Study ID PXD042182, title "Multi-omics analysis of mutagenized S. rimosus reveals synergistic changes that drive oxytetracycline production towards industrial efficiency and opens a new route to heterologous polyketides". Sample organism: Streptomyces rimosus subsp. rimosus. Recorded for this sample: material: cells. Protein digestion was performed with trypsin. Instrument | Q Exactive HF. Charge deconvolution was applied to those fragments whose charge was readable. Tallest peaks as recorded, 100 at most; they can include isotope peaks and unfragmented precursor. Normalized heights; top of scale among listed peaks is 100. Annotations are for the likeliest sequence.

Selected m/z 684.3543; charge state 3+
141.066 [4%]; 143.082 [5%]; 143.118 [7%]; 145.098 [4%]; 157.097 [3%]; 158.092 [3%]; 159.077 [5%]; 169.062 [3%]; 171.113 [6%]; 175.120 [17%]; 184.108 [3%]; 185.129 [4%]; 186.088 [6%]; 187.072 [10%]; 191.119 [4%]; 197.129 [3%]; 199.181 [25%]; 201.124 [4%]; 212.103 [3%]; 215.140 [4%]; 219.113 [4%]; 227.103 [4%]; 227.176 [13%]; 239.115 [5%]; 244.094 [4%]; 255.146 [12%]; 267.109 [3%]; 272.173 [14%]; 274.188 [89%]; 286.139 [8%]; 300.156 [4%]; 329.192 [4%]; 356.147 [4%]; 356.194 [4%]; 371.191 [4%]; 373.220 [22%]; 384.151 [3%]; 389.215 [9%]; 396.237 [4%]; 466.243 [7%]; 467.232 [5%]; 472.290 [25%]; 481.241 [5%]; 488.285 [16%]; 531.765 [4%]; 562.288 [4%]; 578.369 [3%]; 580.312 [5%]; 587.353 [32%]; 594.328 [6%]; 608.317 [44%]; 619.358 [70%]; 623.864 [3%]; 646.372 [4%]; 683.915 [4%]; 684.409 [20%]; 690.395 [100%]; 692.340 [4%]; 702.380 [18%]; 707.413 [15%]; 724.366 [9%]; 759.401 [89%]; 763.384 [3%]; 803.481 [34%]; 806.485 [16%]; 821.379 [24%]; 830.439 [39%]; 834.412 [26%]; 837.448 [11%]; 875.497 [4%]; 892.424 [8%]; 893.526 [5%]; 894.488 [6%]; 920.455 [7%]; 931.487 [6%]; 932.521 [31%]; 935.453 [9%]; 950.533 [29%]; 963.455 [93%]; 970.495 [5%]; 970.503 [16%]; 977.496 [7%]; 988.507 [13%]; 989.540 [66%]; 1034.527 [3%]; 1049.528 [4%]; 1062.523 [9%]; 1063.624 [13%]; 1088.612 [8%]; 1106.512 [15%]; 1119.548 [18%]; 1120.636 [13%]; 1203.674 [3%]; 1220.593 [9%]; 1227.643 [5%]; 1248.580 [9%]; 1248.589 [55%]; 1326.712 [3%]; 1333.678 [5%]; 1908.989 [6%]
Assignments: b2 = 143.082; int. VG = 157.097; y1-NH3 = 158.092; int. GE-CO = 159.077; int. GE-H2O = 169.062; y1 = 175.120; int. IA = 185.129; int. GE = 187.072; int. AF-CO = 191.119; int. VT = 201.124; int. AF = 219.113; int. PE = 227.103; y2-NH3 = 255.146; y2 = 272.173; int. EVG = 286.139; int. GEI = 300.156; int. PEE = 356.147; y3-NH3 = 356.194; int. GEIA = 371.191; y3 = 373.220; b4 = 396.237; int. PRPD = 466.243; y4 = 472.290; b10(2+) = 531.765; b6 = 608.317; y5 = 619.358; y6 = 690.395; int. PRPDPE = 692.340; y7 = 803.481; b8 = 834.412; y8 = 932.521; b9 = 963.455; y9 = 989.540; a10 = 1034.527; b10 = 1062.523; y10 = 1088.612; b11 = 1119.548; a12 = 1220.593; b12 = 1248.589; y17 = 1908.989
Proposed peptides:
#1 AAPRPDPEEVGEIAFVTPR (secure)
Modifications: none | Chemical formula: C91H143N25O29 | Calculated monoisotopic mass: 2050.0484 Da | Precursor mass error: -3.5 ppm | Share of listed intensity explained: 51% | Protein: Isopentenyl-diphosphate Delta-isomerase (idi, A0ABY3YUG7) | Protein positions: 149-167 | Species: Streptomyces rimosus | Measured neutral mass: 2050.041 Da